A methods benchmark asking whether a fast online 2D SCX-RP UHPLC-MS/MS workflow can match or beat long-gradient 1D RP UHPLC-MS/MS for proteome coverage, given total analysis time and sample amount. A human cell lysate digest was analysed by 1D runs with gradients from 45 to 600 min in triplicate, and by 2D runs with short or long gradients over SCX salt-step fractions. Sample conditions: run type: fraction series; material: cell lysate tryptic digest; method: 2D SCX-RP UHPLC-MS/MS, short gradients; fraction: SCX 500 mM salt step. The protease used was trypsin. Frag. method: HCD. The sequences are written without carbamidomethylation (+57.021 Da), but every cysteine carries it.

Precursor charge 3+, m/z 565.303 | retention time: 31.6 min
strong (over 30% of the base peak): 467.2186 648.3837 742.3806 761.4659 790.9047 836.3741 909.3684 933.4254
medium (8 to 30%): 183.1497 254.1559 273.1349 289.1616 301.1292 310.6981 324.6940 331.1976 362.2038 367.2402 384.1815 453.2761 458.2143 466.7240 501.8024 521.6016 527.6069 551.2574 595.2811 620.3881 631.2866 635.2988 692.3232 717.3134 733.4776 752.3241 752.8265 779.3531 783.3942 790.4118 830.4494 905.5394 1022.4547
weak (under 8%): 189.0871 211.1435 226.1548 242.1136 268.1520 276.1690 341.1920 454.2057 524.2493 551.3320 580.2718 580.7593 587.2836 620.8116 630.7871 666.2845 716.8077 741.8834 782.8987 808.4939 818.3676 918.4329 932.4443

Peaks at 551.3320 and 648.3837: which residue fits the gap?
That is a gap of 97.0517, so it matches proline (P) (residue mass 97.0528).

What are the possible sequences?
LPSRPPLPGSGGSQ[Deamidated]SGAK
Probability: 99%

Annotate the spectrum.
a2 183.1497, b2 211.1435, int. PGS 242.1136, b5++ 276.1690, b6++ 324.6940, int. PSR 341.1920, y4 362.2038, y11-H2O++ 458.2143, y11++ 467.2186, y17+++ 527.6069, b5 551.3320, a6 620.3881, y14++ 620.8116, y7 635.2988, b6 648.3837, y8 692.3232, y16++ 742.3806, b7 761.4659, y9 779.3531, y17++ 790.9047, y10-H2O 818.3676, y10 836.3741, y11 933.4254